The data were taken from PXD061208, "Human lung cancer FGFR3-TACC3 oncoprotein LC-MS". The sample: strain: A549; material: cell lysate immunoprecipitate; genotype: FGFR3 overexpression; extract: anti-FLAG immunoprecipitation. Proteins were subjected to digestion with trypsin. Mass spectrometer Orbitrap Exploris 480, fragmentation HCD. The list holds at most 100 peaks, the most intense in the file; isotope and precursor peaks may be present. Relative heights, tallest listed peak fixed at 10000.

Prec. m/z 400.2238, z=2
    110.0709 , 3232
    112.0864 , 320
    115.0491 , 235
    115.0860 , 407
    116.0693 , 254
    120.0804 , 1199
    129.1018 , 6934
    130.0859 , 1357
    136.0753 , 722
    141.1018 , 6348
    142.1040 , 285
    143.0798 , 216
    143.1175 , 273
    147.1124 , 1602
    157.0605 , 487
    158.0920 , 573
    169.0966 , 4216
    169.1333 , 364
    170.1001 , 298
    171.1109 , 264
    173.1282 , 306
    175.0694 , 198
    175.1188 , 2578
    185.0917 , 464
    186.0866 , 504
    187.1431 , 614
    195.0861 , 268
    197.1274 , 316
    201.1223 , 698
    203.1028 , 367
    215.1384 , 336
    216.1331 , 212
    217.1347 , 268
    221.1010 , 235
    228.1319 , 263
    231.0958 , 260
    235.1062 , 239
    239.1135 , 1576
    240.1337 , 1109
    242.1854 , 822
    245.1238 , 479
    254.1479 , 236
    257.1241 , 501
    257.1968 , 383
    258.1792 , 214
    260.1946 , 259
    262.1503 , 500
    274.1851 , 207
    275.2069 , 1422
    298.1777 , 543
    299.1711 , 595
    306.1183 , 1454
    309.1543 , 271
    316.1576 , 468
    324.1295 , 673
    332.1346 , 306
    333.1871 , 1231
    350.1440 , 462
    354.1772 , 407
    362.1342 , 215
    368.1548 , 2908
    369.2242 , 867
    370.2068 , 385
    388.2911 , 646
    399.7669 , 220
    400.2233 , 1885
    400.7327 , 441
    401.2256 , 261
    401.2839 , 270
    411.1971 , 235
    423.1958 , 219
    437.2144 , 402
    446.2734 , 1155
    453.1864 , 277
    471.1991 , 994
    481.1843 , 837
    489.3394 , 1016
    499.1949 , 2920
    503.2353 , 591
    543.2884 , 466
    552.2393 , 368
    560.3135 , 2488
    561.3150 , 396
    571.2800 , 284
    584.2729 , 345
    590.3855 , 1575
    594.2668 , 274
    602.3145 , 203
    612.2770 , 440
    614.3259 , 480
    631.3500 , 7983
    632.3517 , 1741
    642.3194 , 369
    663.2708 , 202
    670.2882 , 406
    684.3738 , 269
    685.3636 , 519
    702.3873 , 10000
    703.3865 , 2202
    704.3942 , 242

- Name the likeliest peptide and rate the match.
  PAANLASR
Confidence: 99%
Close rivals: none

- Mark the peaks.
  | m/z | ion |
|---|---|
| 702.39 | y7 |
| 631.35 | y6 |
| 141.10 | a2 |
| 169.10 | b2 |
| 175.12 | y1 |
| 560.31 | y5 |
| 703.39 | y7 isotope |
| 400.22 | prec++ |
| 632.35 | y6 isotope |
| 333.19 | y3 |
| 446.27 | y4 |
| 240.13 | b3 |
| 299.17 | internal ANL |
| 158.09 | y1-NH3 |
| 685.36 | y7-NH3 |
| 186.09 | internal AN |
| 257.12 | internal AAN |
| 262.15 | y2 |
| 614.33 | y6-NH3 |
| 245.12 | y2-NH3 |
| 316.16 | y3-NH3 |
| 543.29 | y5-NH3 |
| 354.18 | b4 |
| 115.09 | internal AA-CO |
| 561.32 | y5 isotope |
| 370.21 | internal AANL |
| 112.09 | R-NH3 immonium |
| 170.10 | b2 isotope |
| 142.10 | a2 isotope |
| 684.37 | y7-H2O |
| 228.13 | internal NL |
| 704.39 | y7 2nd isotope |
| 143.08 | internal AA |

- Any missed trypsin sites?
  No.

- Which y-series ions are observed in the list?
  y1, y2, y3, y4, y5, y6 and y7.

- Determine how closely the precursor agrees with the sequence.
  From the calculated m/z, 400.2247, an error of -2.2 ppm follows.